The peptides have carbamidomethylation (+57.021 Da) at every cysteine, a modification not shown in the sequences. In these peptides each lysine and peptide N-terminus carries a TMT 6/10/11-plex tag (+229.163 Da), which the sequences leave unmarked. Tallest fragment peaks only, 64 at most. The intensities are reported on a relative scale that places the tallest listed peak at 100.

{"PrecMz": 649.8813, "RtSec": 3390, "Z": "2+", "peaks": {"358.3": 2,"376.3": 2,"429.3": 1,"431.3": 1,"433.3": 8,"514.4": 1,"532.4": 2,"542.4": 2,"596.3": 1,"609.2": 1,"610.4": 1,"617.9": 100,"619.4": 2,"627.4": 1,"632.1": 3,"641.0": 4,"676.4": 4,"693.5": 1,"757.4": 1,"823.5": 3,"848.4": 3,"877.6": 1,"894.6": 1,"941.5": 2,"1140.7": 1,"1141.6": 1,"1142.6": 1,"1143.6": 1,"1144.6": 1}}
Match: QAIM[Oxidation]SFK
Confidence: fairly confident
Close rivals: none
Modified residues: oxidation on M4
Molecular formula: C53[13C]8H101N11[15N]2O15S
Calculated mass: 1297.7470 Da
Mass error: +0.8 ppm
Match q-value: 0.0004
From protein: Dymeclin (DYM, Q7RTS9)
Observed mass: 1297.748 Da
Residues whose order the peaks leave open: Q1-I3, M4-F6
Peak annotations: 376.3 -> y1, 542.4 -> b3, 641.0 -> parent-18^2+

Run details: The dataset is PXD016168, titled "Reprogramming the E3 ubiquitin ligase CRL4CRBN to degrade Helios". The sample originates from Homo sapiens. Sample details: run type: fraction series; strain: Jurkat; material: cells; health: T-cell acute lymphoblastic leukemia cell line; time: 4 hours; tmt channels: vehicle (DMSO) x3, ALV1 1 µM, ALV2 1 µM; fraction: 7. The proteins had been digested by trypsin. Tandem mass spectra were obtained on Orbitrap Fusion Lumos by means of CID fragmentation. Fragment masses are of low resolution, good to about 0.5 m/z.